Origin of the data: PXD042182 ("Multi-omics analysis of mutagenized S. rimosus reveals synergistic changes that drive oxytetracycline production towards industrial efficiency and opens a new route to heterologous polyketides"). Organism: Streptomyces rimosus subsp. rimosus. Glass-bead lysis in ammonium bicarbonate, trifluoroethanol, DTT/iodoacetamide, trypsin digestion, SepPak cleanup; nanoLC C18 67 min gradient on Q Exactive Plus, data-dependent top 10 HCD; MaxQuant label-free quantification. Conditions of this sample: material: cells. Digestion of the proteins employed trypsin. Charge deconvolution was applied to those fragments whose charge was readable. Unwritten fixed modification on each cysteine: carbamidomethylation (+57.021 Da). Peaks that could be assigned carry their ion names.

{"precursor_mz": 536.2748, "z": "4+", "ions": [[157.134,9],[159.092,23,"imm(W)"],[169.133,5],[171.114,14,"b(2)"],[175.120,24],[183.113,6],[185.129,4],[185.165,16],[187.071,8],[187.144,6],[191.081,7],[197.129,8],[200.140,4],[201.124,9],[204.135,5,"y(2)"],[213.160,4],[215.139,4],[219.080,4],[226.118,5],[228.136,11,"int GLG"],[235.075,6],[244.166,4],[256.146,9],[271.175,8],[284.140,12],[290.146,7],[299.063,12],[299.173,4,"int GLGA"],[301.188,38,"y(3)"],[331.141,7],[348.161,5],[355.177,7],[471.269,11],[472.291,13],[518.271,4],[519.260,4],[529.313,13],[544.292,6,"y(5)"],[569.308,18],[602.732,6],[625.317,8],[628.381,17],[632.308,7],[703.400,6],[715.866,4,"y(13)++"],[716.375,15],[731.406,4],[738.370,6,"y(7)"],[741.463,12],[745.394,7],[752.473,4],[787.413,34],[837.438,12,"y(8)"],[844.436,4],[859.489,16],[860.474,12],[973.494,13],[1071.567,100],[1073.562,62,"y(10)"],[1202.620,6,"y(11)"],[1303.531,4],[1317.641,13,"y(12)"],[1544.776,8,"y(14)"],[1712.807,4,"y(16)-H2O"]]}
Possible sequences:
- LGLGAGENLN[+0.9840]EHVVGHGWPGK, 0.95
Chemical formula: C95H144N28O29
Explained intensity: 29%
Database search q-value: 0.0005
Protein match: F420-dependent glucose-6-phosphate dehydrogenase (fgd2, A0ABY3YS27)
Neutral mass: 2141.070 Da